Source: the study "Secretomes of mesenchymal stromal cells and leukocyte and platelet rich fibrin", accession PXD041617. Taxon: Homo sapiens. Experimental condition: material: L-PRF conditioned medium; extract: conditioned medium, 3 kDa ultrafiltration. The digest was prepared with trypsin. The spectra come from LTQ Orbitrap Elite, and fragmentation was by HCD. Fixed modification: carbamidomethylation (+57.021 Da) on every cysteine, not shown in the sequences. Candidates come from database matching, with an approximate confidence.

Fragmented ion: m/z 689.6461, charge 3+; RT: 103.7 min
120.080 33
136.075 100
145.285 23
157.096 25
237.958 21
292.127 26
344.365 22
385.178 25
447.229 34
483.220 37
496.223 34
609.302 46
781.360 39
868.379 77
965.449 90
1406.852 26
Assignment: YGFQLYQSDPSGNYGGWK
Confidence: 0.90
Elemental formula: C96H127N23O29 | Error: -0.3 ppm | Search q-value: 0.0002 | Species: Homo sapiens | Precursor neutral mass: 2065.916 Da | Residues the ladder does not order: Y1-Q4, Y6-D9, G12-Y14, G15-K18
Fragment annotation:
ion	m/z
y4	447.229
y7	781.360
y8	868.379
y9	965.449
y9²⁺	483.220
b4	496.223
b5	609.302
internal YQ	292.127
imm F	120.080
imm Y	136.075